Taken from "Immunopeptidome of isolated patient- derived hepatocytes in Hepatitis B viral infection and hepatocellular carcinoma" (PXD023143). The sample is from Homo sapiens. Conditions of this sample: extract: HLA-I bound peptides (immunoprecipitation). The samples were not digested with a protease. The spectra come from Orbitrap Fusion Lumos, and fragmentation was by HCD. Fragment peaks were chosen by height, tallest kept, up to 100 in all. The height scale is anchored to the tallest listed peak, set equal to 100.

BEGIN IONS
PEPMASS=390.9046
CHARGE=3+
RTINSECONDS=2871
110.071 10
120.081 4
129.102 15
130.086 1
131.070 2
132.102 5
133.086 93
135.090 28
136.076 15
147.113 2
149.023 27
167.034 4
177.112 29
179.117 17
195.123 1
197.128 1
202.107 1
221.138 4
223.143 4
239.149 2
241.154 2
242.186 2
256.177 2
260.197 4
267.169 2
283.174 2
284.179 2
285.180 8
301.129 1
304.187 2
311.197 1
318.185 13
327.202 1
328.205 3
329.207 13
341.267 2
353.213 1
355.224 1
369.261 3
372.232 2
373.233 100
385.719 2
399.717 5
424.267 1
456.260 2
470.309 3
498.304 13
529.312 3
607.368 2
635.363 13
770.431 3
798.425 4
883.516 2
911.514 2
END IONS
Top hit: RVIEHYLKI, 99%
Mass error: -0.1 ppm
Intensity explained: 22%
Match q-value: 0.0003
Protein match: FERM domain-containing protein 4B (FRMD4B, Q9Y2L6)
Protein positions: 225-233
Species: Homo sapiens
Measured neutral mass: 1169.692 Da
Residues the ladder does not order: R1-V2
Fragment assignments: H immonium at 110.07 | b2-NH3²⁺ at 120.08 | y1 at 132.10 | Y immonium at 136.08 | b2-NH3 at 239.15 | y2-H2O at 242.19 | b2 at 256.18 | y2 at 260.20 | b5²⁺ at 318.19 | a3 at 341.27 | b3 at 369.26 | b6²⁺ at 399.72 | b7²⁺ at 456.26 | a4 at 470.31 | b4 at 498.30 | a5 at 607.37 | b5 at 635.36 | a6 at 770.43 | b6 at 798.43 | a7 at 883.52 | b7 at 911.51